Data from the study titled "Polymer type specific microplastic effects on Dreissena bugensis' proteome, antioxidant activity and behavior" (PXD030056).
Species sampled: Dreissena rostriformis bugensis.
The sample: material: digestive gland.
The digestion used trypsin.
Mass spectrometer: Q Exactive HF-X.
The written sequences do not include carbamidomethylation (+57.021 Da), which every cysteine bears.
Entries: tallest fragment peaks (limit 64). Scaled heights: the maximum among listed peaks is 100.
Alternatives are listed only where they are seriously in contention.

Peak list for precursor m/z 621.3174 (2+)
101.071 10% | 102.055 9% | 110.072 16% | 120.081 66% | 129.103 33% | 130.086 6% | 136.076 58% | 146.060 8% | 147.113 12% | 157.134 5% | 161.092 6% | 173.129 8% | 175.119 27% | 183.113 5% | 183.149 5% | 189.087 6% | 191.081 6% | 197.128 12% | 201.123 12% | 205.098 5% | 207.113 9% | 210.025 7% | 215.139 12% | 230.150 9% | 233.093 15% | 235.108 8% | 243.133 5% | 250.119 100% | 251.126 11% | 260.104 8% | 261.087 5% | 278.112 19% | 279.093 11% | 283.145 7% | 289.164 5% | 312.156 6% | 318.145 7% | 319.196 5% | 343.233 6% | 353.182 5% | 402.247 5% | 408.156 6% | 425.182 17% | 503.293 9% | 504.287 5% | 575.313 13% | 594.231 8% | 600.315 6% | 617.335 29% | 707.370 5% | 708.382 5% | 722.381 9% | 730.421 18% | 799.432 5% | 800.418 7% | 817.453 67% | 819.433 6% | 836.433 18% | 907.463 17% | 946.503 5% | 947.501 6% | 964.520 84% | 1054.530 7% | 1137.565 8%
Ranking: {"NYFSLNTLNR": "99%"}
Monoisotopic mass: 1240.6200 Da | Mass error: +0.2 ppm | Intensity explained: 64% | Source protein: NAD-capped RNA hydrolase NUDT12 (DPMN_110857, A0A9D4QP83) | Protein positions: 144-153 | Neutral mass: 1240.620 Da
Assignments:
  175.119 y1
  289.164 y2
  402.247 y3
  503.293 y4
  617.335 y5
  730.421 y6
  817.453 y7
  964.520 y8
  278.112 b2
  425.182 b3
  600.315 y5-NH3
  946.503 y8-H2O
  947.501 y8-NH3
  260.104 b2-H2O
  261.087 b2-NH3
  408.156 b3-NH3
  250.119 a2
  173.129 internal SL-CO
  183.113 internal SL-H2O
  197.128 internal TL-H2O
  201.123 internal SL
  207.113 internal FS-CO
  215.139 internal TL
  235.108 internal FS
  120.081 imm F
  136.076 imm Y
Probable co-eluting peptide: TSFANFAEISR [z=2] - b2 189.087, y5 575.313, y6 722.381, y8 907.463, y9 1054.530